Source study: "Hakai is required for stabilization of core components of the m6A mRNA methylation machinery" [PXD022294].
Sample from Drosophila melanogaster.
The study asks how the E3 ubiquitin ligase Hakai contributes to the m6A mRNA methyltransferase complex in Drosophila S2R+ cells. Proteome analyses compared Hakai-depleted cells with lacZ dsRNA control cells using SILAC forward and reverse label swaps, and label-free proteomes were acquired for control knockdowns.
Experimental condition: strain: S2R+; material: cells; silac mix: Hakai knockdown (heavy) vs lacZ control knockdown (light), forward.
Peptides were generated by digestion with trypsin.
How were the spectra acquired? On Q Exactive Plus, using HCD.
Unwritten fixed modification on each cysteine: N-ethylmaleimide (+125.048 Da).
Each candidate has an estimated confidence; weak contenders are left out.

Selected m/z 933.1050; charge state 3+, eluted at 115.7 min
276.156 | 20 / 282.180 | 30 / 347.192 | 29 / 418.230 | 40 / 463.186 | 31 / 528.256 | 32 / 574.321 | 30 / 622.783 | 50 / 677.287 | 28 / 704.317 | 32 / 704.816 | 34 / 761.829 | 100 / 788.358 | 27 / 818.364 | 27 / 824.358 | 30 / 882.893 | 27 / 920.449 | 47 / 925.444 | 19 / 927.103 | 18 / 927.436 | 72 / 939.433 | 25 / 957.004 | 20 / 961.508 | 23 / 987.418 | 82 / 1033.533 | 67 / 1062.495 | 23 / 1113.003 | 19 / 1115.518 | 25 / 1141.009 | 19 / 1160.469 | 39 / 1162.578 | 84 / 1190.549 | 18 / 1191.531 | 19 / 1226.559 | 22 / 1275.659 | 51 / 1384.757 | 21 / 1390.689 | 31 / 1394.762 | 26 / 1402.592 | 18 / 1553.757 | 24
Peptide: FRDEEFYKEYDIELW[+31.9898]QGVAAEK [high]
PTMs: dioxidation on W15; Precursor error: +0.5 ppm; Intensity explained: 75%; Bond coverage: 15 of 21; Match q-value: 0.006; Precursor neutral mass: 2796.293 Da; Stretches of unproven order: F1-E5, W15-Q16, E21-K22
Assignments:
276.156  y2
347.192  y3
418.230  y4
574.321  y6
920.449  y8
1033.533  y9
1162.578  y10
1275.659  y11
1390.689  y12
1553.757  y13
677.287  b5
824.358  b6
987.418  b7
1115.518  b8
622.783  b9(2+)
704.317  b10(2+)
761.829  b11(2+)
818.364  b12(2+)
882.893  b13(2+)
939.433  b14(2+)
1141.009  b17(2+)
1190.549  b18(2+)
1226.559  b9-18
927.103  p-18(3+)
927.436  p-17(3+)
704.816  b10(2+) 13C